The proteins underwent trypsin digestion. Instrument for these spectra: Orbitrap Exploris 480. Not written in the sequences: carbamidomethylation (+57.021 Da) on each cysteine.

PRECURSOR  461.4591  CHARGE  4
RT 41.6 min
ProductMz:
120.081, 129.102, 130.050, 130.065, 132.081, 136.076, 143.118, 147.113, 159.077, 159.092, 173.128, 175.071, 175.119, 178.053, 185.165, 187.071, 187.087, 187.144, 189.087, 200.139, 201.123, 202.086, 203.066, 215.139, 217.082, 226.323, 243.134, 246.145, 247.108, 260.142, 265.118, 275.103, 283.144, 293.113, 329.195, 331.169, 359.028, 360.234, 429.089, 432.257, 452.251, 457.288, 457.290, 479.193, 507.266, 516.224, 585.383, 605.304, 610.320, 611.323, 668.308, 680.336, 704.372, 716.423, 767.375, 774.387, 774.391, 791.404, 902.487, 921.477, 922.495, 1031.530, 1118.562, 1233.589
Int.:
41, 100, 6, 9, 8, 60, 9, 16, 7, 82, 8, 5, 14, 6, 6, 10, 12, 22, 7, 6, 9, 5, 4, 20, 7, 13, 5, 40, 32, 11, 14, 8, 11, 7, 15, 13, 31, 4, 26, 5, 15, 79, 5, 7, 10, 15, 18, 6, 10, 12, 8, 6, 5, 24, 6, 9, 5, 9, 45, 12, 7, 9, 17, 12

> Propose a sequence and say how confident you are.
{"EYWMDSEGEMKPGRK": 0.99}

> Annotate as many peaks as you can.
{"129.10": "y1-H2O", "136.08": "imm. Y", "147.11": "y1", "159.09": "imm. W", "265.12": "a2", "275.10": "b2-H2O", "293.11": "b2", "360.23": "y3", "457.29": "y4", "479.19": "b3", "507.27": "y9-H2O++", "585.38": "y5", "716.42": "y6", "902.49": "y8", "1031.53": "y9", "1118.56": "y10", "1233.59": "y11"}

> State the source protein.
Activated RNA polymerase II transcriptional coactivator p15 (Sub1, Q63396), residues 87 to 101.

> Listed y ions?
y1, y3, y4, y5, y6, y8, y9, y10 and y11.